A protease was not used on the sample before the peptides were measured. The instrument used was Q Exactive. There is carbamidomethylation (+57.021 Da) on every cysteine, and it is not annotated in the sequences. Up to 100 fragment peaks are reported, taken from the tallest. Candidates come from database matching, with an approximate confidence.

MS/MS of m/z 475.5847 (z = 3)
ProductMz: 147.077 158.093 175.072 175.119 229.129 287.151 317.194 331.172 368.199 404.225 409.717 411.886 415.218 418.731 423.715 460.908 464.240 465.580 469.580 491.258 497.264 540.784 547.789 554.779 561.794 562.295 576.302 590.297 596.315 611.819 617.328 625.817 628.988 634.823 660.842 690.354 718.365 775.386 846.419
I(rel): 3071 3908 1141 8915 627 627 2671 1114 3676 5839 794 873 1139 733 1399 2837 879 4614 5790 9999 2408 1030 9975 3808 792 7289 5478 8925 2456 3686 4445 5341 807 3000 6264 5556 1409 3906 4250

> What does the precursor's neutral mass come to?
By the relation M = (m/z − 1.00728) × 3, M is 1423.732 Da.

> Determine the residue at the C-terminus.
That is arginine (R).

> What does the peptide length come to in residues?
14 residues long.

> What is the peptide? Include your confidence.
SSRTFRGAASSAAR
How sure: 99%
Close rivals: none

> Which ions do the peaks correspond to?
y1+ at 175.119, y3+ at 317.194, y4+ at 404.225, y5+ at 491.258, y6+ at 562.295, y8+ at 690.354, y10++ at 497.264, y11++ at 547.789, b2+ at 175.072, b3+ at 331.172, b6++ at 368.199, b11++ at 554.779, b12++ at 590.297, b13++ at 625.817, y1-NH3+ at 158.093, y2-NH3+ at 229.129, y9-NH3++ at 415.218, y12-NH3++ at 617.328, y13-NH3++ at 660.842, b6-NH3+ at 718.365, b7-NH3+ at 775.386, b8-NH3+ at 846.419, b8-NH3++ at 423.715, a2+ at 147.077, parent-H2O+++ at 469.580